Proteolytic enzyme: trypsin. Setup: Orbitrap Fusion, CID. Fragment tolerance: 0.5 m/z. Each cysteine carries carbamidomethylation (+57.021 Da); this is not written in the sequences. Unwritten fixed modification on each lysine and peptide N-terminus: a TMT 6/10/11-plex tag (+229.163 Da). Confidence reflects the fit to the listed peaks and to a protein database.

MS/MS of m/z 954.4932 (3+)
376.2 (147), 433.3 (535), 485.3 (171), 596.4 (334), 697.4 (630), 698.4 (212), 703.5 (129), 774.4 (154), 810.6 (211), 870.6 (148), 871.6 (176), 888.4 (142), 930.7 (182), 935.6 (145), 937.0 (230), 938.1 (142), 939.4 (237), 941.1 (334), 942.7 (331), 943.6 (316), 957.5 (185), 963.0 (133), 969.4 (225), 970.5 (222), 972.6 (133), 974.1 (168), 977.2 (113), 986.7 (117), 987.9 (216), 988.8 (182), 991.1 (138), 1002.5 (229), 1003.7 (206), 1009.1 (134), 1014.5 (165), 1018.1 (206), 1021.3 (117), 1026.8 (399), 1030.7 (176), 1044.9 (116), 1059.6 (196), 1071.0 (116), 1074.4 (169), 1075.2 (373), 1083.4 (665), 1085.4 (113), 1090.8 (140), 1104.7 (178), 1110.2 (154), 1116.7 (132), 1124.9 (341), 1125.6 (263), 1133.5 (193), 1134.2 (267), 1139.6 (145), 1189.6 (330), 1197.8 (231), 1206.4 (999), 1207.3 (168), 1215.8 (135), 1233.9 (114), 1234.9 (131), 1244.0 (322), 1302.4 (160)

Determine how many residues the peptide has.
23 residues.

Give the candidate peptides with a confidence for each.
GVVSMANNGPNTNGSQFFITYGK
Estimated confidence: high

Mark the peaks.
  376.2 y(1)
  433.3 y(2)
  485.3 b(3)
  596.4 y(3)
  697.4 y(4)
  698.4 y(4) isotope
  703.5 b(5)
  774.4 b(6)
  810.6 y(5)
  888.4 b(7)
  930.7 y(15)^2+
  957.5 y(6)
  1002.5 b(8)
  1026.8 b(18)^2+
  1059.6 b(9)
  1083.4 b(19)^2+
  1104.7 y(7)
  1133.5 b(20)^2+
  1139.6 b(10)-NH3
  1244.0 b(22)^2+

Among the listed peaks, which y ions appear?
y1, y2, y3, y4, y5, y6, y7 and y15.

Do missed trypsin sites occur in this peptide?
None.